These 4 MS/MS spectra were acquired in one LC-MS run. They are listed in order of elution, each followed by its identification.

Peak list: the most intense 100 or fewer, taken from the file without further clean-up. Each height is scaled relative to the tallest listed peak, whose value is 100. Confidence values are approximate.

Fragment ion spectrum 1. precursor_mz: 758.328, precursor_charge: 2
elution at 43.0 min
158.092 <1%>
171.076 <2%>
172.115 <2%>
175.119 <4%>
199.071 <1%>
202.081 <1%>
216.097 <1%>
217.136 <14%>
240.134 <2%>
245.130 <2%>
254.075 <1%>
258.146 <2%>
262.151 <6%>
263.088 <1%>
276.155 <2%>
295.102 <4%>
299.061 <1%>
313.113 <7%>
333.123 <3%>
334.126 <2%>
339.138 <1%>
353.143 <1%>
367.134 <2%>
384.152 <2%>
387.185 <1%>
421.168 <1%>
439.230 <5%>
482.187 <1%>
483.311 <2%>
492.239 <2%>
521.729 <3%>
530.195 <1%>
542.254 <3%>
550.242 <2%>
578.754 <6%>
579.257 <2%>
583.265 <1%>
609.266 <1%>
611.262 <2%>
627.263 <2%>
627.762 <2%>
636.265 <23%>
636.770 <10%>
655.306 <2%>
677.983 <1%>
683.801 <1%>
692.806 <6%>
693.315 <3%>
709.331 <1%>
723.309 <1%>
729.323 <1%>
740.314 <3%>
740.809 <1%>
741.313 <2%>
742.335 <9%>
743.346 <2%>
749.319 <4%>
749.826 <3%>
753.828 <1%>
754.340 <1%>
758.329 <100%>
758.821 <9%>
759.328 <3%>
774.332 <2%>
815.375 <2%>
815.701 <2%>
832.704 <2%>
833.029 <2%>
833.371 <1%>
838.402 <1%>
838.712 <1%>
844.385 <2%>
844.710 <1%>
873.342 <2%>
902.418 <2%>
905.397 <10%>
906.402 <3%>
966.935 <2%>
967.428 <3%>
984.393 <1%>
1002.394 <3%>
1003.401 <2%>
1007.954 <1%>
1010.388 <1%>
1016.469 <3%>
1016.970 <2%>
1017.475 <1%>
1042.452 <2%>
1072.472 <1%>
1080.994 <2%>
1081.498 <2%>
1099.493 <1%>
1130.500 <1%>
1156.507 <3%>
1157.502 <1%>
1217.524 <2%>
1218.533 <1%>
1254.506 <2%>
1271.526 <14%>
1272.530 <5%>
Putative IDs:
  MIN[+0.9840]GGHYSYTESR - near certain, 99%
Modified residues: deamidation on N3
Chemical formula: C64H94N18O23S
Theoretical neutral mass: 1514.6460 Da
Bonds covered: 11 of 12
Order not shown by the fragments: T10-E11
Identified fragments:
y1-NH3	158.092
y1	175.119
a2	217.136
b2	245.130
y2	262.151
int N[+0.9840]GGH	367.134
y4	492.239
y8^2+	521.729
y9^2+	550.242
y10^2+	578.754
y10^2+ isotope	579.257
a6	583.265
b6	611.262
y11-H2O^2+	627.263
y11-H2O^2+ isotope	627.762
y11^2+	636.265
y11^2+ isotope	636.770
y5	655.306
y12-H2O^2+	683.801
y12^2+	692.806
y6	742.335
p-H2O^2+	749.319
p-H2O^2+ isotope	749.826
p^2+	758.329
b7	774.332
y7	905.397
y7 isotope	906.402
y8	1042.452
y9	1099.493
y10	1156.507
y10 isotope	1157.502
b11	1254.506
y11	1271.526
y11 isotope	1272.530

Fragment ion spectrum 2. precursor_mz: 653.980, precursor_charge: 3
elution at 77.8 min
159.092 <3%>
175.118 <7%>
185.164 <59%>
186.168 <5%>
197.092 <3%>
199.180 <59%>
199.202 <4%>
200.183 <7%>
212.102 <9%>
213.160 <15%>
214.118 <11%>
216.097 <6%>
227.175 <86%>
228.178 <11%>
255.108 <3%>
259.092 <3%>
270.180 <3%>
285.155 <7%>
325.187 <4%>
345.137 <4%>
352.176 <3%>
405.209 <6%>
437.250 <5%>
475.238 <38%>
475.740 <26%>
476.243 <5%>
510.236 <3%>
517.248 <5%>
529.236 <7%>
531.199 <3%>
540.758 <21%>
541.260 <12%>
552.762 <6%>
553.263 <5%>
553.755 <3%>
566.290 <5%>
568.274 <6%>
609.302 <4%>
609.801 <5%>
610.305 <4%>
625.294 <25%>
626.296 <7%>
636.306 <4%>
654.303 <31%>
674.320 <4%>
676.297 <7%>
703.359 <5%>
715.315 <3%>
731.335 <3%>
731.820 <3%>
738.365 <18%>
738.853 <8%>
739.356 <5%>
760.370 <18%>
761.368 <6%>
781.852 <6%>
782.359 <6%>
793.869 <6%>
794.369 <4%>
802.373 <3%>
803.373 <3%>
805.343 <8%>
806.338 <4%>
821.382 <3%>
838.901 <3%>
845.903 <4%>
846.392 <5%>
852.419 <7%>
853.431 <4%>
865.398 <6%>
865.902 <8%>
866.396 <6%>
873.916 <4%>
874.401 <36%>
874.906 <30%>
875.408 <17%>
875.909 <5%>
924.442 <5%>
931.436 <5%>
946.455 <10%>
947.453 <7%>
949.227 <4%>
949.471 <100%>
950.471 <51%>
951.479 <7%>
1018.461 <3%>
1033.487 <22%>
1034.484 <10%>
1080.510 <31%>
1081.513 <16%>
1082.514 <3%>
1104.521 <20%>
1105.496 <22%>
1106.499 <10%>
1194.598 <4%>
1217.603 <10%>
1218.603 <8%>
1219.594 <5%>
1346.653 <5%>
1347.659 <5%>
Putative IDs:
  VNALTNELSNVEFHC[+57.0215]GR - very likely, 90%
Modified residues: carbamidomethylation on C15
Chemical formula: C82H130N26O28S
Theoretical neutral mass: 1958.9269 Da
Bonds covered: 12 of 16
Order not shown by the fragments: V1-N2, N10-V11, H14-G16
Identified fragments:
y1	175.118
b2-NH3	197.092
b2	214.118
b3	285.155
y4	529.236
y10^2+	609.801
y10^2+ isotope	610.305
y11^2+	674.320
y5	676.297
y12^2+	731.335
y13^2+	781.852
y13^2+ isotope	782.359
y6	805.343
y15-NH3^2+	865.398
y15-NH3^2+ isotope	865.902
y15^2+	873.916
y8	1018.461
y9	1105.496
y9 isotope	1106.499

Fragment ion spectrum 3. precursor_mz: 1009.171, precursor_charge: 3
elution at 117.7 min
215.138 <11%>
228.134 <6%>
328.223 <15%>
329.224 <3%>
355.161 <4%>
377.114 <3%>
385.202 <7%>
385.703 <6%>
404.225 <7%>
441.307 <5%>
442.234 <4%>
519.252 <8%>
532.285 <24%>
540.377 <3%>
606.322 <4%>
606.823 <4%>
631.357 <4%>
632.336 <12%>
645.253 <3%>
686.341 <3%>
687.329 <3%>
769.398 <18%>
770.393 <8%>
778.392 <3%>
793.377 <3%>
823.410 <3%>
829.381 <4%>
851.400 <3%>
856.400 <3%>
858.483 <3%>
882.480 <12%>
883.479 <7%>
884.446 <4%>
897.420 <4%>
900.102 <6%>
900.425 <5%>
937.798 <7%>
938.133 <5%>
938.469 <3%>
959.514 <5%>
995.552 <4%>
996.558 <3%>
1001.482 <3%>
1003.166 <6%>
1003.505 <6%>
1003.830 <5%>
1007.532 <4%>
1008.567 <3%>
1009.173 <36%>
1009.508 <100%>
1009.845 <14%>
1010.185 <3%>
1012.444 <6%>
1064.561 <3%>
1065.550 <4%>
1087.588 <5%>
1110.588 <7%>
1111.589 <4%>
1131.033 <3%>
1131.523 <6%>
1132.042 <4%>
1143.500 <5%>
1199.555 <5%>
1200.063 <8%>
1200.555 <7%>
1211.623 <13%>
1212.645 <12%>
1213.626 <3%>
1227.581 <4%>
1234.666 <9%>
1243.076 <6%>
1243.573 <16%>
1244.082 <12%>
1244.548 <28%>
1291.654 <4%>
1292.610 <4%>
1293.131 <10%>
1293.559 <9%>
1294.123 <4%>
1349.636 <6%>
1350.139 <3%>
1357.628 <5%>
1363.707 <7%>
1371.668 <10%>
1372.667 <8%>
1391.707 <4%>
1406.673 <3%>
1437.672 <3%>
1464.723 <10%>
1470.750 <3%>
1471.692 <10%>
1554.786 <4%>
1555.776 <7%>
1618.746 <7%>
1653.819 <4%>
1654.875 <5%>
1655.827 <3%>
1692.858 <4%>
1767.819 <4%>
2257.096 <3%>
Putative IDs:
  TLLIVSHDQ[+0.9840]GFLDDVC[+57.0215]TDIIHLDTQR - very likely, 90%
Modified residues: deamidation on Q9 and carbamidomethylation on C16
Chemical formula: C131H209N35O45S
Theoretical neutral mass: 3024.4863 Da
Bonds covered: 19 of 25
Order not shown by the fragments: T1-L2, D8-G10, L12-D13, T24-R26
Identified fragments:
b2	215.138
b3	328.223
b3 isotope	329.224
int C[+57.0215]TD	377.114
y6^2+	385.202
y6^2+ isotope	385.703
y3	404.225
b4	441.307
y4	519.252
b5	540.377
y10^2+	606.322
b11^2+	606.823
y5	632.336
y11^2+	686.341
y6	769.398
b14^2+	778.392
y13^2+	793.377
y7	882.480
y7 isotope	883.479
y23^3+	900.102
y24^3+	937.798
y24^3+ isotope	938.133
y24^3+ 2nd isotope	938.469
y8	995.552
y8 isotope	996.558
p-H2O^3+	1003.166
p-H2O^3+ isotope	1003.505
p^3+	1009.173
p^3+ isotope	1009.508
p^3+ 2nd isotope	1009.845
p^3+ 3rd isotope	1010.185
b10	1065.550
y9	1110.588
y9 isotope	1111.589
y19^2+	1131.523
y20^2+	1200.063
y20^2+ isotope	1200.555
y10	1211.623
b11	1212.645
y21^2+	1243.573
y21^2+ isotope	1244.082
y23^2+	1349.636
y23^2+ isotope	1350.139
y11	1371.668
y11 isotope	1372.667
y12	1470.750
b14	1555.776
b20	2257.096

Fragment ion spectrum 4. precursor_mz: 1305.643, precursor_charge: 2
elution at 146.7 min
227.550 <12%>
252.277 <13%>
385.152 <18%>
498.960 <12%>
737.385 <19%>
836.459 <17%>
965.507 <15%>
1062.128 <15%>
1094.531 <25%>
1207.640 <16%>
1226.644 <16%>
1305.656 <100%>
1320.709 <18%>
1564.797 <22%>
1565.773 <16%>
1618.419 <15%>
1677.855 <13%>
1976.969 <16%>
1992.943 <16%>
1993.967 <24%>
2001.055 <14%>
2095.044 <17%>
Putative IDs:
  ESWLTGEEIEDIIEEVTANYIR selected as M+1 - very likely, 90%
Modified residues: none
Chemical formula: C115H177N27O42
Theoretical neutral mass: 2608.2544 Da
Bonds covered: 9 of 21
Order not shown by the fragments: E1-T5, G6-E8, E10-D11, T17-R22
Identified fragments:
b3-H2O	385.152
y6	737.385
y7	836.459
y8	965.507
y9	1094.531
y10	1207.640
y11	1320.709
y13	1564.797
y14	1677.855
y17	1992.943

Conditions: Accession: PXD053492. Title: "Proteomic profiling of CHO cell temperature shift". The sample is from Cricetulus griseus. The study asks how lowering culture temperature changes the proteome of a monoclonal antibody-producing CHO-K1 cell line. Shake-flask cultures were grown at 37 °C, and after 48 h some flasks were shifted to 31 °C while the others stayed at 37 °C. Cells were sampled for label-free LC-MS/MS proteomics. Experimental condition: strain: CHO-K1 (monoclonal antibody producing); material: cells; medium: SFM-II; treatment: temperature shift to 31 °C. Digestion: trypsin. The instrument was Orbitrap Eclipse, and the fragmentation method was HCD.